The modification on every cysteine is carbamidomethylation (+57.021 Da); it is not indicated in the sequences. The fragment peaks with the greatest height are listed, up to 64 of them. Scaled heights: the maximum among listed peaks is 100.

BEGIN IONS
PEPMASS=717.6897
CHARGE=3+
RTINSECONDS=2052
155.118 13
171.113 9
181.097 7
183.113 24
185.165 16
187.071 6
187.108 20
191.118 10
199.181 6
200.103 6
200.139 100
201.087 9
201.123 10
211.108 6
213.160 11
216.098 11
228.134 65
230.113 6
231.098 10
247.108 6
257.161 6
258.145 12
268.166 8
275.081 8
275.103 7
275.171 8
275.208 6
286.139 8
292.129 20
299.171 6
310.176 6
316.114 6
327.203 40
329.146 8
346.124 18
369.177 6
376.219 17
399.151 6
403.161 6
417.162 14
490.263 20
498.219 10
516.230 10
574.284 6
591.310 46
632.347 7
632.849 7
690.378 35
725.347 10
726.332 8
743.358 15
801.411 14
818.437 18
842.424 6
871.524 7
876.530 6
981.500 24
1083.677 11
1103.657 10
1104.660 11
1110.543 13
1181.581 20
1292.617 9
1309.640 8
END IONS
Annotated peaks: 275.171 = y2, 376.219 = y3, 490.263 = y4, 591.310 = y5, 690.378 = y6, 818.437 = y7, 981.500 = y8, 1110.543 = y9, 1181.581 = y10, 1309.640 = y11, 228.134 = b2, 327.203 = b3, 743.358 = b7, 842.424 = b8, 257.161 = y2-H2O, 258.145 = y2-NH3, 574.284 = y5-NH3, 801.411 = y7-NH3, 1292.617 = y11-NH3, 211.108 = b2-NH3, 310.176 = b3-NH3, 725.347 = b7-H2O, 726.332 = b7-NH3, 200.139 = a2, 171.113 = int. AV, 183.113 = int. VT-H2O, 185.165 = int. LV-CO, 187.071 = int. DA, 200.103 = int. QA, 201.087 = int. AE, 201.123 = int. VT, 213.160 = int. LV, 216.098 = int. TN, 230.113 = int. TQ, 231.098 = int. TE, 286.139 = int. DAV, 292.129 = int. YQ, 299.171 = int. AVQ, 316.114 = int. EDA, 329.146 = int. QAE, 346.124 = int. TED, 417.162 = int. TEDA
Peptide matches: {"NLVTEDAVQAEYQVTNTQK": "secure, 99%"}
Modifications: none
Formula: C91H147N25O35
Explained intensity: 79%
Bonds covered: 13 of 18
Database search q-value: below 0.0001
Stretches of unproven order: N1-L2, T4-A7, Q18-K19

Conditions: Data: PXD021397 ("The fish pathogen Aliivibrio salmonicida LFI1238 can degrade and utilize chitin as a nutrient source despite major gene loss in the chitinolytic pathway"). The sample derives from Aliivibrio salmonicida LFI1238. Experimental condition: strain: LFI1238; medium: minimal medium with 1% beta-chitin as sole carbon source; time: mid-exponential phase. Proteins were subjected to digestion with trypsin. Fragment spectra were generated by HCD and measured on Q Exactive.